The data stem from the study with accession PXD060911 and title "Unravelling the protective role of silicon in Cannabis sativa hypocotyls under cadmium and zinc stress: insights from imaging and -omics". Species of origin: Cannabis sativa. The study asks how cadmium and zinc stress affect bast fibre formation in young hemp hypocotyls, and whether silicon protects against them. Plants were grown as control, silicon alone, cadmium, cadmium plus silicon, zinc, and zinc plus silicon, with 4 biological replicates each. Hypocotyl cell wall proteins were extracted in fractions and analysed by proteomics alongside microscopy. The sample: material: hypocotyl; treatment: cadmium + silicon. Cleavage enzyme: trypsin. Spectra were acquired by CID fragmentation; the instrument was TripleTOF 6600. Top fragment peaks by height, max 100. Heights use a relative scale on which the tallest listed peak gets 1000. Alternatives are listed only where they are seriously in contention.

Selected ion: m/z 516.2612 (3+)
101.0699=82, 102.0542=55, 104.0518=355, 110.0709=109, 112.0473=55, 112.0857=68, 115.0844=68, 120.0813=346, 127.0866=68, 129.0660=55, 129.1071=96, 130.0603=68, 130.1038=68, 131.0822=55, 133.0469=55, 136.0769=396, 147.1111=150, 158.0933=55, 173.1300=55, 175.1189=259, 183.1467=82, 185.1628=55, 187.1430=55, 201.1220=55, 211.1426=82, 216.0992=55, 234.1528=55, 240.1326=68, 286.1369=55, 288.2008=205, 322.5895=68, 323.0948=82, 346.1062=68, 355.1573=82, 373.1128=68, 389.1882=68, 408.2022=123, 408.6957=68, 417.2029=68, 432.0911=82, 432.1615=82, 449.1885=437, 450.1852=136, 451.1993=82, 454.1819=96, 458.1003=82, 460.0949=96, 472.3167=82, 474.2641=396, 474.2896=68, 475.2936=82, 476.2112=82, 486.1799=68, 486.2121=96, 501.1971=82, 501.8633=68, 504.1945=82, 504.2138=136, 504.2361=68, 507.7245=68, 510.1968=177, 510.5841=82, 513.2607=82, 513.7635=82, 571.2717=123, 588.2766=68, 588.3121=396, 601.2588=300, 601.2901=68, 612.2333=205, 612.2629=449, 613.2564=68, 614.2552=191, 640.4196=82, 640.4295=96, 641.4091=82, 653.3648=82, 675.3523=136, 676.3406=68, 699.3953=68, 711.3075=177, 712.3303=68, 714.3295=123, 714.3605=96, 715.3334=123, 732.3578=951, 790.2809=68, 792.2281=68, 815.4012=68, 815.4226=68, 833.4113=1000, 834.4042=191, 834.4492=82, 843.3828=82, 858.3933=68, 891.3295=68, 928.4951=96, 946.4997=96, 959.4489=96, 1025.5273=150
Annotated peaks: [(175.1189, "y1 +R"), (288.2008, "y2 +I"), (474.2641, "y4 +GE"), (588.3121, "y5 +N"), (675.3523, "y6 +S"), (732.3578, "y7 +G"), (833.4113, "y8 +T"), (417.2029, "y8++"), (946.4997, "y9 +L"), (504.2138, "b5"), (601.2588, "b6 +P"), (714.3605, "b7 +L"), (815.4012, "b8 +T"), (959.4489, "b10 +GS"), (158.0933, "y1-NH3"), (715.3334, "y7-NH3"), (408.2022, "y8-H2O++"), (408.6957, "y8-NH3++"), (928.4951, "y9-H2O"), (1025.5273, "y10-H2O"), (513.7635, "y10-NH3++"), (510.5841, "precursor-NH3+++"), (173.1300, "internal-IS-CO"), (201.1220, "internal-IS"), (211.1426, "internal-PL"), (102.0542, "imm(E)"), (104.0518, "imm(M)"), (112.0857, "imm(R-NH3)")]
Assignment: MGDISPLTGSNGEIR 99%
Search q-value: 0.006; Order not shown by the fragments: M1-S5, G12-E13